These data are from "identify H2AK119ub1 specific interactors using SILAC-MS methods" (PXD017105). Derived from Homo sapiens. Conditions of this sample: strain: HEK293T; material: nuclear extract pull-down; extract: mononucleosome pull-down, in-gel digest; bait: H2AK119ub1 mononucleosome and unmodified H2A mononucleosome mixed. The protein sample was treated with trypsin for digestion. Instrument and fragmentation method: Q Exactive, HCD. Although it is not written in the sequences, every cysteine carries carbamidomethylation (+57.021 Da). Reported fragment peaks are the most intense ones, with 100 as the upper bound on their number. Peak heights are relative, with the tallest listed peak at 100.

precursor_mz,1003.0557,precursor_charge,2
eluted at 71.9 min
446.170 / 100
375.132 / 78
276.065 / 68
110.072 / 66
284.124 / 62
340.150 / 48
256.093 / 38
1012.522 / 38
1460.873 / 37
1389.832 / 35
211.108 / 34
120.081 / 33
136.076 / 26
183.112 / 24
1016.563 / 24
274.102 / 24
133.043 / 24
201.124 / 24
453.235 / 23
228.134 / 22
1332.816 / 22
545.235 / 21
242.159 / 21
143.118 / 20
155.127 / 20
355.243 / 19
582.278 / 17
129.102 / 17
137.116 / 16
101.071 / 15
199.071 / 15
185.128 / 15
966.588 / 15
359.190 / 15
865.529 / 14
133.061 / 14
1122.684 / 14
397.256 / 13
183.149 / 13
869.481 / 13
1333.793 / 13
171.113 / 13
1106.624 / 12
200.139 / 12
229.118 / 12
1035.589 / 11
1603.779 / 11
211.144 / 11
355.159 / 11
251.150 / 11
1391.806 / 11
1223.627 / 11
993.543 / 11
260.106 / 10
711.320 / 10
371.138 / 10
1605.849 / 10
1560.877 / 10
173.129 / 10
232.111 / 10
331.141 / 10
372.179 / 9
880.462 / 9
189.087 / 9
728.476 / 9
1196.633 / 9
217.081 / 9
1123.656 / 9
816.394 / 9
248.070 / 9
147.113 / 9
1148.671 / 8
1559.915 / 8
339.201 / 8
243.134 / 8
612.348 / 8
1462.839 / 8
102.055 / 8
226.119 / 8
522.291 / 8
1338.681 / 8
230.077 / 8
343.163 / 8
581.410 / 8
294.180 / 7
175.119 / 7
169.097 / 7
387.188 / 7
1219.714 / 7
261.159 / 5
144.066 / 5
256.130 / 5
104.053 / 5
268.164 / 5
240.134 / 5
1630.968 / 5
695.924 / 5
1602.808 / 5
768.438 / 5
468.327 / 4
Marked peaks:
Imm-H: 110.072
Imm-F: 120.081
Imm-C(cam): 133.043
y(1)-H2O: 137.116
y(1): 155.127
internal AGP: 226.119
internal VAG: 228.134
y(2): 242.159
a(2): 248.070
internal GPL: 268.164
b(2): 276.065
internal CVA: 331.141
internal AGPL: 339.201
y(3): 355.243
b(3): 375.132
b(4): 446.170
y(4): 468.327
b(5): 545.235
y(5): 581.410
y(6): 728.476
y(7): 865.529
y(8): 966.588
y(10): 1122.684
y(12): 1332.816
y(13): 1389.832
y(14): 1460.873
y(16): 1630.968
Suggested sequence: DCVAVAGPLGVTHFLILSK[+8.0142], probability 99%
Mass error: +0.5 ppm | Matched intensity: 41% | Bond coverage: 15 of 18 | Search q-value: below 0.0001 | Residues the ladder does not order: D1-C2, P8-L9, G10-V11